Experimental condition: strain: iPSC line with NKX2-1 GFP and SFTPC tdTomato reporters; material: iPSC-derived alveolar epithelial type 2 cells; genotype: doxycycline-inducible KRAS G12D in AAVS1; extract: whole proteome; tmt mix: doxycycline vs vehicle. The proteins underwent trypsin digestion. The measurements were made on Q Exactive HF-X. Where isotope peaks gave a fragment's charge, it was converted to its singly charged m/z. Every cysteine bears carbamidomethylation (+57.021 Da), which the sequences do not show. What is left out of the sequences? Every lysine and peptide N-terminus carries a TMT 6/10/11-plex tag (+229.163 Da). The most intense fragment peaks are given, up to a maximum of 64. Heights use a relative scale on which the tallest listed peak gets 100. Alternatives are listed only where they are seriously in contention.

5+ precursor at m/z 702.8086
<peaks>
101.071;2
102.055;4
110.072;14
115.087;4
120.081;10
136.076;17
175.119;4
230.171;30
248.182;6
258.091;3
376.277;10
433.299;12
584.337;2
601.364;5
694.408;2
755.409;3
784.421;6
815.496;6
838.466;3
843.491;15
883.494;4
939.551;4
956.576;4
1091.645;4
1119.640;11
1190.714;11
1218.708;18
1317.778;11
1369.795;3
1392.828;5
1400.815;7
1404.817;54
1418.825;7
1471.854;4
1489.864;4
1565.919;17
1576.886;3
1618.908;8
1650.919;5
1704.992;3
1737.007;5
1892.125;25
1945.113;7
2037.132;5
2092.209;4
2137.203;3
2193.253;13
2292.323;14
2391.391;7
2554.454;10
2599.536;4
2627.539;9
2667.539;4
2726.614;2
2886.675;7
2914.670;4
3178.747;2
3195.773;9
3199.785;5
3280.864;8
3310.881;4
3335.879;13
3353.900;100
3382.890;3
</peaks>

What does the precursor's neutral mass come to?
3509.007 Da, where the mass equals 5 times (m/z − 1.00728).

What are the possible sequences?
NTRLEIYVVTAEGLRPVKEVGMYGK (very strong)

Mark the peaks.
230.171 tag ion, 1892.125 y13, 1218.708 b8, 136.076 imm. Y, 1565.919 y10, 843.491 b5, 2292.323 y17, 2193.253 y16, 433.299 y2, 1317.778 b9, 1119.640 b7, 1190.714 a8, 376.277 y1, 2554.454 y19, 2627.539 b19, 1618.908 b12, 1400.815 b10-H2O, 2391.391 y18, 1418.825 b10, 2886.675 a22, 1945.113 b15, 784.421 y5, 815.496 a5, 601.364 b3, 939.551 b6-NH3, 2667.539 y20, 102.055 imm. E, 2914.670 b22, 956.576 b6, 2599.536 a19, 2092.209 y15, 1091.645 a7, 1471.854 b11-H2O, 1489.864 b11, 883.494 y6, 1704.992 y11-NH3, 1369.795 y8, 838.466 b13^2+, 2726.614 b20, 584.337 b3-NH3

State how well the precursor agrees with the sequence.
The m/z should be 702.8082 in theory, so the error is +0.5 ppm.

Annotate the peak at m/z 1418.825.
m/z 1418.825 corresponds to b10, i.e. the first 10 residues (NTRLEIYVVT), charge 1+.